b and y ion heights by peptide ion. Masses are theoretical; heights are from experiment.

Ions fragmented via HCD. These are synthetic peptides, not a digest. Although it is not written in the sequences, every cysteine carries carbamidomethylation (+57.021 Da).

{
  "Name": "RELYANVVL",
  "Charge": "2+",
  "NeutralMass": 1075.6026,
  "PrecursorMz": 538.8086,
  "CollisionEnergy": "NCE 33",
  "peaks": [[747.3784,9999,"b6"],[846.4468,6401,"b7"],[633.3355,1600,"b5"],[231.1703,1400,"y2"],[562.2984,1300,"b4"],[945.5153,700,"b8"],[132.1019,600,"y1"],[317.1714,400,"b5²⁺"],[423.7271,400,"b7²⁺"],[374.1928,300,"b6²⁺"],[399.2350,300,"b3"]]
}

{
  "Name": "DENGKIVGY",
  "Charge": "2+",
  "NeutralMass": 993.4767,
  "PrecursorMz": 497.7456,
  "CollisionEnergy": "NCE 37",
  "peaks": [[182.0812,9999,"y1"],[239.1026,6801,"y2"],[245.0768,3999,"b2"],[657.3203,2400,"b6"],[416.1412,1400,"b4"],[636.3715,1200,"y6"],[544.2361,800,"b5"],[750.4145,700,"y7"],[359.1198,600,"b3"],[338.1711,500,"y3"],[756.3887,500,"b7"],[579.3501,400,"y5"],[451.2551,200,"y4"],[813.4101,200,"b8"]]
}

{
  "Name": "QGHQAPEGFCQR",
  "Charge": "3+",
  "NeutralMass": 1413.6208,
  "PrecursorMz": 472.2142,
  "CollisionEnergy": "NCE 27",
  "peaks": [[667.2980,9999,"y5"],[463.2082,6498,"y3"],[447.2003,6201,"y7²⁺"],[522.2419,4299,"b5"],[796.3406,3100,"y6"],[893.3934,2700,"y7"],[610.2766,2400,"y4"],[303.1775,1200,"y2"],[305.6419,1200,"y4²⁺"],[310.1510,1000,"b6²⁺"],[451.2048,1000,"b4"],[175.1190,900,"y1"],[261.6246,900,"b5²⁺"],[323.1462,900,"b3"],[805.3588,700,"b8"],[232.1077,600,"y3²⁺"],[374.6723,600,"b7²⁺"],[403.1830,600,"b8²⁺"],[748.3373,600,"b7"],[226.1060,500,"b4²⁺"],[334.1527,400,"y5²⁺"],[482.7189,200,"y8²⁺"],[643.7884,100,"y11²⁺"]]
}

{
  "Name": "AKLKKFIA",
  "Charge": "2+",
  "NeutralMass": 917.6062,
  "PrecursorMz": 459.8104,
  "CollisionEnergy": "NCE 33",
  "peaks": [[415.2866,9999,"b7²⁺"],[719.4814,9198,"y6"],[200.1394,7900,"b2"],[424.2918,6601,"y7²⁺"],[606.3973,6201,"y5"],[478.3024,4799,"y4"],[716.4818,4699,"b6"],[203.1390,3601,"y2"],[313.2234,3401,"b3"],[358.7445,2500,"b6²⁺"],[569.4133,1899,"b5"],[441.3184,1400,"b4"],[360.2444,900,"y6²⁺"],[847.5764,900,"y7"],[829.5658,600,"b7"]]
}

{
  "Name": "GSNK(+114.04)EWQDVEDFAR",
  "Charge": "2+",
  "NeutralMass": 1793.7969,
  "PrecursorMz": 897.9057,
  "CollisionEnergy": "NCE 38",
  "peaks": [[1165.5272,9999,"y9"],[393.2245,9799,"y3"],[736.3624,8700,"y6"],[1294.5698,6801,"y10"],[851.3893,5698,"y7"],[979.4479,5497,"y8"],[175.1190,4699,"y1"],[508.2514,3300,"y4"],[637.2940,3100,"y5"],[246.1561,1300,"y2"],[501.2416,1100,"b4"],[630.2842,700,"b5"],[259.1037,600,"b3"]]
}

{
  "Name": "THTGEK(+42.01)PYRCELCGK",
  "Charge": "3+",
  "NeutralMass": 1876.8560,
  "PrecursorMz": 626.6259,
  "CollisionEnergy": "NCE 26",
  "peaks": [[820.3820,9999,"y13²⁺"],[239.1139,5200,"b2"],[769.8582,3200,"y12²⁺"],[340.1616,800,"b3"],[606.2916,600,"y5"],[676.8261,600,"y10²⁺"],[204.1343,500,"y2"],[364.1649,400,"y3"],[477.2490,300,"y4"],[591.7734,300,"y9²⁺"],[866.3825,300,"b14²⁺"],[1182.5394,300,"y9"],[147.1128,200,"y1"],[701.3145,200,"b11²⁺"],[837.8718,100,"b13²⁺"]]
}

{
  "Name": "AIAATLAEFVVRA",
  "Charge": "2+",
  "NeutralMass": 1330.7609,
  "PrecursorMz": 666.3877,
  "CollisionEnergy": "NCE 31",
  "peaks": [[791.4410,9999,"y7"],[1005.5728,6298,"y9"],[256.1656,6000,"b3"],[185.1284,5497,"b2"],[1147.6470,5097,"y11"],[720.4039,5000,"y6"],[904.5251,4899,"y8"],[1076.6099,3401,"y10"],[591.3613,2800,"y5"],[428.2504,1999,"b5"],[246.1561,1500,"y2"],[444.2929,1500,"y4"],[327.2027,1400,"b4"],[345.2245,1200,"y3"],[541.3344,500,"b6"],[987.5510,500,"b10"],[612.3715,200,"b7"]]
}

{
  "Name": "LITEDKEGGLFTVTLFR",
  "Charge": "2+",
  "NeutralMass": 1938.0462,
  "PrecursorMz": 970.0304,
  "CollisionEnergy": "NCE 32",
  "peaks": [[1110.6306,9999,"y10"],[1239.6732,8398,"y11"],[572.2926,5497,"b5"],[856.9464,4299,"y15²⁺"],[883.5036,3300,"y7"],[227.1754,3000,"b2"],[684.3877,2900,"y12²⁺"],[1053.6091,2300,"y9"],[1367.7682,2199,"y12"],[536.3191,2099,"y4"],[741.9012,2099,"y13²⁺"],[736.4352,1999,"y6"],[1482.7952,1999,"y13"],[175.1190,1800,"y1"],[1712.8854,1800,"y15"],[829.4302,1700,"b7"],[328.2231,1200,"b3"],[996.5877,1200,"y8"],[806.4225,1000,"y14²⁺"],[913.4883,1000,"y16²⁺"],[322.1874,800,"y2"],[635.3875,800,"y5"],[435.2714,500,"y3"],[886.4517,500,"b8"],[700.3876,400,"b6"],[457.2657,300,"b4"],[1056.5571,300,"b10"],[943.4731,200,"b9"],[1203.6256,200,"b11"]]
}

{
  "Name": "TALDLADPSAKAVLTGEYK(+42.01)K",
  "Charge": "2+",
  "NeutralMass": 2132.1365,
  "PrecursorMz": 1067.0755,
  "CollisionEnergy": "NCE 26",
  "peaks": [[1433.7998,9999,"y13"],[700.3512,4299,"b7"],[717.4036,4299,"y13²⁺"],[866.9776,3401,"y16²⁺"],[401.2031,3100,"b4"],[880.4775,2099,"y7"],[1548.8268,1999,"y14"],[480.2816,1899,"y3"],[317.2183,1700,"y2"],[924.4911,1700,"y17²⁺"],[514.2871,1500,"b5"],[585.3243,1400,"b6"],[767.3934,1400,"y6"],[1619.8639,1400,"y15"],[1050.5830,1300,"y9"],[666.3457,1200,"y5"],[774.9171,1100,"y14²⁺"],[981.0331,1100,"y18²⁺"],[173.0921,900,"b2"],[1178.6780,900,"y10"],[979.5459,800,"y8"],[810.4356,700,"y15²⁺"],[1366.7577,700,"b14"],[1154.6052,400,"b12"],[1653.8694,400,"b17"],[955.4731,300,"b10"],[1016.5517,300,"y19²⁺"],[1249.7151,300,"y11"],[1467.8053,300,"b15"],[1816.9327,300,"b18"],[147.1128,200,"y1"],[286.1761,200,"b3"]]
}

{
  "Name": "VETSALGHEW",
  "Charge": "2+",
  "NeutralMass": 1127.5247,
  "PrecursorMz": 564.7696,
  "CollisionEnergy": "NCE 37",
  "peaks": [[229.1183,9999,"b2"],[528.2201,5898,"y4"],[471.1987,5200,"y3"],[900.4210,4499,"y8"],[641.3042,3899,"y5"],[799.3734,2700,"y7"],[712.3413,2199,"y6"],[1029.4636,1100,"y9"],[205.0972,800,"y1"],[334.1397,700,"y2"],[330.1660,600,"b3"],[321.1557,300,"y5²⁺"]]
}

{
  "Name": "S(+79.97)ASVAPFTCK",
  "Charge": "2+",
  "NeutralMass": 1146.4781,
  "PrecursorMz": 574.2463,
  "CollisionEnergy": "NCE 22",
  "peaks": [[723.3494,9999,"y6"],[652.3123,9901,"y5"],[822.4178,3798,"y7"],[909.4499,2099,"y8"],[326.0748,1600,"b3"],[496.1803,1600,"b5"],[239.0428,1500,"b2"],[425.1432,1400,"b4"],[408.1911,700,"y3"],[147.1128,500,"y1"],[307.1435,500,"y2"],[455.2286,300,"y8²⁺"],[555.2595,300,"y4"],[362.1783,200,"y6²⁺"]]
}